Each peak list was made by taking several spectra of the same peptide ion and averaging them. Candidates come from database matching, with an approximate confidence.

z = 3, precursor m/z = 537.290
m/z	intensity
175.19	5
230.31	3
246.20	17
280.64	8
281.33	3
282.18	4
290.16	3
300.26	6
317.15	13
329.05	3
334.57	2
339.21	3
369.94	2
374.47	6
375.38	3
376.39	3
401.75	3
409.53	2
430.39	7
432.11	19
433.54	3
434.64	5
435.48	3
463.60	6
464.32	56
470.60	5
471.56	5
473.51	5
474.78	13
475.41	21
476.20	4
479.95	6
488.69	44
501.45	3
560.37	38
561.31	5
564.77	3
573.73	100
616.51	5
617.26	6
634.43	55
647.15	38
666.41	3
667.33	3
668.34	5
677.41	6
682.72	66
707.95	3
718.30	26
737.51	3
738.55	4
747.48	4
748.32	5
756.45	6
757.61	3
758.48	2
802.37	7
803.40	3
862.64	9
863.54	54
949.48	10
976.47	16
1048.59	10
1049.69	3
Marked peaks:
y1: 175.19
y2: 246.20
y3: 317.15
y4: 464.32
y6: 634.43
y7: 747.48
y7(2+): 374.47
y8: 862.64
b2: 430.39
b4: 677.41
b5: 748.32
b6: 863.54
b7: 976.47
b7(2+): 488.69
b9(2+): 573.73
b10(2+): 647.15
b11(2+): 682.72
b12(2+): 718.30
y3-17: 300.26
y8(2+) or b6(2+): 432.11
Interpretation: [TMT6plex]-TVSC[Carbamidomethyl]ADIVAFAAR
Estimated confidence: secure
Formula: C67[13C]4H117N18[15N]O21S | Calculated mass: 1608.8497 Da | Matched intensity: 69% | Backbone bonds with an ion: 9 of 12 | Species: Zea mays

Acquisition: Organism(s): Zea mays. Which fragmentation method? CID. Low-resolution MS/MS; allow 0.5 m/z on fragment masses.